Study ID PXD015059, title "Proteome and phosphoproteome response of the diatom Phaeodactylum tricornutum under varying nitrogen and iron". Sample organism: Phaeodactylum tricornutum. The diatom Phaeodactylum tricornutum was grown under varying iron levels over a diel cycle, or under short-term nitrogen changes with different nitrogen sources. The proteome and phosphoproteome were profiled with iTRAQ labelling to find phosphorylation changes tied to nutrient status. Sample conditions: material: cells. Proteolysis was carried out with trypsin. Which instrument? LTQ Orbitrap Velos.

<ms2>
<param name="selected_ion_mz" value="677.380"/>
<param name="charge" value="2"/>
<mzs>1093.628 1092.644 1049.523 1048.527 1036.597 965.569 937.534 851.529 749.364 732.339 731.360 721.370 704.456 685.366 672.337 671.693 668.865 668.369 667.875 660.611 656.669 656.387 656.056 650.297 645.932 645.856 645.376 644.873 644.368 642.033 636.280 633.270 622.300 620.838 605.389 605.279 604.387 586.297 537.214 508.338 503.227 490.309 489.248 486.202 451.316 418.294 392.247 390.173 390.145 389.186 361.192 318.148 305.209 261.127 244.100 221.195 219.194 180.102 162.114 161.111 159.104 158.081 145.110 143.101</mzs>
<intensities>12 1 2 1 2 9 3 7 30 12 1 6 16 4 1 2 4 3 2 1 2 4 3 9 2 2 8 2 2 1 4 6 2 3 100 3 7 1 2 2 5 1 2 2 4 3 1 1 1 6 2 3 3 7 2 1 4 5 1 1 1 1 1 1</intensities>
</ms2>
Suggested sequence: IM(ox)GANFVPGK(itraq8)
Confidence: confident
Calculated monoisotopic mass: 1352.7429 Da | Measured neutral mass: 1352.745 Da
Matched peaks:
mz,ion
261.127,b2+
318.148,b3+
361.192,a4+
389.186,b4+
390.145,M(ox)GAN internal
390.173,GANF internal
451.316,y1+
486.202,b5-NH3+
503.227,b5+
508.338,y2+
586.297,b6-CH4SO+
605.389,y3+
620.838,y9++
622.300,a6+
633.270,b6-NH3+
645.376,parent-CH4SO++
650.297,b6+
668.369,parent-H2O++
668.865,parent-NH3++
685.366,b7-CH4SO+
704.456,y4+
721.370,a7+
731.360,b7-H2O+
732.339,b7-NH3+
749.364,b7+
851.529,y5+
965.569,y6+
1036.597,y7+
1093.628,y8+